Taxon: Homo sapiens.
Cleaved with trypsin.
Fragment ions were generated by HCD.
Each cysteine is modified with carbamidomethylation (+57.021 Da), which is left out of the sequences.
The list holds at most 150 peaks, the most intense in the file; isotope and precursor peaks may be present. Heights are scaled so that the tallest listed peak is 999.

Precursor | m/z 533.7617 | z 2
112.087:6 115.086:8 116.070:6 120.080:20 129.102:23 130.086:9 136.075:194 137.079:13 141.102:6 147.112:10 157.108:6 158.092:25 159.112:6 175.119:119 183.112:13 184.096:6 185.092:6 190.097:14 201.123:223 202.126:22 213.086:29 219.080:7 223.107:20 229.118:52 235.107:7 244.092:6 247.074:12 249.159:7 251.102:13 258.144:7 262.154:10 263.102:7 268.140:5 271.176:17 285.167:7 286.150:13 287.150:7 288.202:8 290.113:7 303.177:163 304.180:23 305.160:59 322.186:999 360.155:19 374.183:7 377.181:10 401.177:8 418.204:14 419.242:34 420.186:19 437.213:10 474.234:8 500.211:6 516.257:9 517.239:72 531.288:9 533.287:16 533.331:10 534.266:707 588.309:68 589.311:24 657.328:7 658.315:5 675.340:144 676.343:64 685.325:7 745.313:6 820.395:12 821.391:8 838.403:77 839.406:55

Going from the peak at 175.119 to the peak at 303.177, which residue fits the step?
The gap equals 128.058 and corresponds to glutamine (Q), which has a residue mass of 128.059.

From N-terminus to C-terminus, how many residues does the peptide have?
9 residues long.

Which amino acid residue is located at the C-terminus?
R (arginine).

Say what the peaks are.
175.119 y1 +R, 303.177 y2 +Q, 418.204 y3 +N(deam), 531.288 y4 +L, 588.309 y5 +G, 675.340 y6 +S, 838.403 y7 +Y, 229.118 b2 +DL, 157.108 y1-18, 158.092 y1-17, 285.167 y2-18, 286.150 y2-17, 401.177 y3-17, 657.328 y6-18, 658.315 y6-17, 820.395 y7-18, 201.123 a2, 223.107 YS-28 internal, 244.092 N(deam)Q internal, 251.102 YS internal, 258.144 SGL internal, 112.087 imm R-17, 136.075 imm Y, 137.079 imm Y+i, 202.126 a2+i, 304.180 y2+i, 589.311 y5+i, 676.343 y6+i, 821.391 y7-18+i, 839.406 y7+i

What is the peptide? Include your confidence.
DLYSGLN(deam)QR (99%)